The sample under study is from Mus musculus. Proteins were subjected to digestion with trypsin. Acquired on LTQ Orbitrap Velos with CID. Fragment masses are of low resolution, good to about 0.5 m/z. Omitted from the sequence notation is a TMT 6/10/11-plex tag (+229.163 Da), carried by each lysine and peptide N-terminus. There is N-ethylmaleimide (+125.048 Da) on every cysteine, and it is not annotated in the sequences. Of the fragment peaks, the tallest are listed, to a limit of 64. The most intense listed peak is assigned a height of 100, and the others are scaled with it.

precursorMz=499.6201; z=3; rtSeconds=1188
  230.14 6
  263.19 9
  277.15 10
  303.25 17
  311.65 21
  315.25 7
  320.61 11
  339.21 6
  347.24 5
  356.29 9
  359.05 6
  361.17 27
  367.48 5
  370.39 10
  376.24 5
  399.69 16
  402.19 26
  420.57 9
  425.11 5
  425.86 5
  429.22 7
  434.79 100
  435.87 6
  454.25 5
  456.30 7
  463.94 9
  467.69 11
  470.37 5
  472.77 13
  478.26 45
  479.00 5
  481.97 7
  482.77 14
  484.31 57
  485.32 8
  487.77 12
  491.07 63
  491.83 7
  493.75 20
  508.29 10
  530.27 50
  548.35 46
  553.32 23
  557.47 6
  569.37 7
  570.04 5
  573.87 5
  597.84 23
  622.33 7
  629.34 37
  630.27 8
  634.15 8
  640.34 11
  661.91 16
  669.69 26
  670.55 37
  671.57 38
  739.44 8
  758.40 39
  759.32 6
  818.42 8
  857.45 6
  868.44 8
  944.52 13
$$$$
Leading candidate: HSVSVEVQVQR
Confidence in the match: 99%
Lower-ranked matches: none
Formula: C61[13C]4H110N19[15N]O20 | Theoretical neutral mass: 1495.8310 Da | Mass error: +5.0 ppm | Explained intensity: 59% | Bonds covered: 9 of 10 | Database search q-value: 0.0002 | Protein: Partitioning defective 3 homolog (Pard3, Q99NH2) | Taxon: Mus musculus | Order not fixed by the main ion series: H1-S2
Assignments:
  277.15 b3(2+)
  303.25 y2
  315.25 y5(2+)
  320.61 b4(2+)
  339.21 a1
  361.17 b5-18(2+)
  370.39 b5(2+)
  402.19 y3
  429.22 y7(2+)
  434.79 b6(2+)
  454.25 b2
  463.94 y8-18(2+)
  472.77 y8(2+)
  484.31 b7(2+)
  493.75 precursor-18(3+)
  530.27 y4
  548.35 b8(2+)
  553.32 b3
  597.84 b9(2+)
  622.33 b4-18
  629.34 y5
  630.27 y5+i
  640.34 b4
  661.91 b10(2+)
  739.44 b5
  758.40 y6
  759.32 y6+i
  857.45 y7
  868.44 b6
  944.52 y8